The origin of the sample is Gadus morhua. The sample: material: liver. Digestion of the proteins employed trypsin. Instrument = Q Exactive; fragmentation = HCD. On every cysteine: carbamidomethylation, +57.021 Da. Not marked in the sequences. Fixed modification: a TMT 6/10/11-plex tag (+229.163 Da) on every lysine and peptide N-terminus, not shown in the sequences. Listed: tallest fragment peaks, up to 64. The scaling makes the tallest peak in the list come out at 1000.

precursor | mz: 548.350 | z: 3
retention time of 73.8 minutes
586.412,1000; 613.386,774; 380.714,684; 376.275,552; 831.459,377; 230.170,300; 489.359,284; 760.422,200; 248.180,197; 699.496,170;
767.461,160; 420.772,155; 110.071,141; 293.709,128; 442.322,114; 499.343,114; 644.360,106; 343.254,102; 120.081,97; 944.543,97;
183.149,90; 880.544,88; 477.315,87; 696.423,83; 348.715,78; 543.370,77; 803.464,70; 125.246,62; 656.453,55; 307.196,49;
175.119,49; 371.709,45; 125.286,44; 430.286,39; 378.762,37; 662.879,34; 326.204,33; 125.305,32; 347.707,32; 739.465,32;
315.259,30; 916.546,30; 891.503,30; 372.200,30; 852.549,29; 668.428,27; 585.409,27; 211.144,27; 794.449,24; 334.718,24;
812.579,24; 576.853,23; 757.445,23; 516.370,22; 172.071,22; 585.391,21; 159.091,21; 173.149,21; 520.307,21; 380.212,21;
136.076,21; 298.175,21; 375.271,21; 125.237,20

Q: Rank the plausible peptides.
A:
  LVGNM(ox)ALLPLK [high, 99%]

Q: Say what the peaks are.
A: 172.071 (int. GN), 183.149 (int. LP-CO), 211.144 (int. LP), 230.170 (cleaved tag), 293.709 (y3++), 315.259 (a1), 343.254 (b1), 376.275 (y1), 442.322 (b2), 489.359 (y2), 499.343 (b3), 585.391 (a4), 586.412 (y3), 613.386 (b4), 696.423 (b5-CH4SO), 699.496 (y4), 760.422 (b5), 767.461 (b6-CH4SO), 803.464 (a6), 812.579 (y5), 831.459 (b6), 880.544 (b7-CH4SO), 916.546 (a7), 944.543 (b7)
Likely co-fragmented peptide: VTLLVPGGPPTPLR/3 at m/z 549.35, with 175.119 (y1), 430.286 (b2), 543.370 (b3), 656.453 (b4), 794.449 (y8), 891.503 (y9)